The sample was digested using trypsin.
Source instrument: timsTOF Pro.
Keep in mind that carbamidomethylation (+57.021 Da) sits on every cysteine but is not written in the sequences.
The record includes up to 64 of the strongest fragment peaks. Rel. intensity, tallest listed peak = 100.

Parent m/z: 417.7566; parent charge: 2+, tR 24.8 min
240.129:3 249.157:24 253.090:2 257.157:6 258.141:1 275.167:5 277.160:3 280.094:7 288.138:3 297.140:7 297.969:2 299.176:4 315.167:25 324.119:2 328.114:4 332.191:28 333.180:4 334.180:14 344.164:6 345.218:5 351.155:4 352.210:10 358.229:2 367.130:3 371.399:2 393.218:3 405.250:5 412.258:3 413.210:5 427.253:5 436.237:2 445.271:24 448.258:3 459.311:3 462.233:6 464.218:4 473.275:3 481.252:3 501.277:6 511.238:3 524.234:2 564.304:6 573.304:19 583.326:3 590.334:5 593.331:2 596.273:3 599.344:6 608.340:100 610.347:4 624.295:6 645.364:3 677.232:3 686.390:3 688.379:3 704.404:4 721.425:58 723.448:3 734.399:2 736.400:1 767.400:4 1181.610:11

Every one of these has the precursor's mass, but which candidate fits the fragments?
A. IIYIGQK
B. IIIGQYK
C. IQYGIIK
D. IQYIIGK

IIYIGQK, listed as A.

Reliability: 99%
Annotated peaks:
m/z 257.157: y2-H2O
m/z 258.141: y2-NH3
m/z 275.167: y2
m/z 315.167: y3-NH3
m/z 332.191: y3
m/z 445.271: y4
m/z 462.233: internal-YIGQ
m/z 608.340: y5
m/z 704.404: y6-NH3
m/z 721.425: y6